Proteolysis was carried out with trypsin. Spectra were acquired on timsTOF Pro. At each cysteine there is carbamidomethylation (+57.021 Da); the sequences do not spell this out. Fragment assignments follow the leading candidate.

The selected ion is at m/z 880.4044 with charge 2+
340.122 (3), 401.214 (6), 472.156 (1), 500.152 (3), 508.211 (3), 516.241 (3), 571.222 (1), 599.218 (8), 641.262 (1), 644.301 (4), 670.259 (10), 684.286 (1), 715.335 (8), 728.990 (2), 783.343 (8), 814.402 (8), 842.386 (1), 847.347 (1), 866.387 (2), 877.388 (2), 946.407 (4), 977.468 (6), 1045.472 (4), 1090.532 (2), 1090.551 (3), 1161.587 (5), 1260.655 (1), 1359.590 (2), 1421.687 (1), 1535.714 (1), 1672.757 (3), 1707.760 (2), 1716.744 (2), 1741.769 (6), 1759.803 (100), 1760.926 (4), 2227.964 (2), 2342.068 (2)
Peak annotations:
* 401.214 = y3 +PER
* 516.241 = y4 +D
* 644.301 = y5 +Q
* 715.335 = y6 +A
* 814.402 = y7 +V
* 977.468 = y8 +Y
* 1090.551 = y9 +L
* 1161.587 = y10 +A
* 1260.655 = y11 +V
* 1535.714 = y13 +DC
* 1672.757 = y14 +H
* 340.122 = b3 +SHD
* 500.152 = b4 +C
* 599.218 = b5 +V
* 670.259 = b6 +A
* 783.343 = b7 +L
* 946.407 = b8 +Y
* 1045.472 = b9 +V
* 1359.590 = b12 +AQD
* 472.156 = a4
* 1759.803 = p
Best match: SHDCVALYVAQDPER (prob. 0.99)
Calculated monoisotopic mass: 1758.7995 Da
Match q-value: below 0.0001
Protein: 3-hydroxyanthranilate 3,4-dioxygenase (haao, A0A6P6LA58)
Position in protein: 270-284
Observed mass: 1758.794 Da
Residues whose order the peaks leave open: P13-R15